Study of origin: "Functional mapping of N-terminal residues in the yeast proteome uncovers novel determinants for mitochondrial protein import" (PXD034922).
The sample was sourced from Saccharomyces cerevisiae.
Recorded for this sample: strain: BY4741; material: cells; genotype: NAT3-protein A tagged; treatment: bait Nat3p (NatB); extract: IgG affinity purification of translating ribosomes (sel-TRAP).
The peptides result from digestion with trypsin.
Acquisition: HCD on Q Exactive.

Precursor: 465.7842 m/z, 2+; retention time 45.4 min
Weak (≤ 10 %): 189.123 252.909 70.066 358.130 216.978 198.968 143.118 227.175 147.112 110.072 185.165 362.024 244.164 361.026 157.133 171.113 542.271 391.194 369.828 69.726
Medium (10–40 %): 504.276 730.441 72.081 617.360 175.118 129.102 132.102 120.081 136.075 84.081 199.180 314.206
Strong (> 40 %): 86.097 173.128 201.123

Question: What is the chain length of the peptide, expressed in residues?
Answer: Peptide length = 8 residues.

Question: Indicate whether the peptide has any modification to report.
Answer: No, nothing to report.

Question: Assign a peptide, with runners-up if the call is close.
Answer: SILIITDR 0.99

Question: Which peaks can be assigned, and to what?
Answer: 175.118 [y1] | 391.194 [y3] | 504.276 [y4] | 617.360 [y5] | 730.441 [y6] | 201.123 [b2] | 314.206 [b3] | 173.128 [a2] | 199.180 [internal IL-CO] | 227.175 [internal IL] | 86.097 [imm L/I]

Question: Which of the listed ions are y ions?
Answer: y1, y3, y4, y5 and y6.

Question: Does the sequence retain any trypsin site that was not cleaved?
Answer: None.

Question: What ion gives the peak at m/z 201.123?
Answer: That peak, m/z 201.123, is b2: the first 2 residues (SI), charge 1+.

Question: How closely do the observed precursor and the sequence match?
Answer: Error -0.8 ppm vs. calculated m/z 465.7846.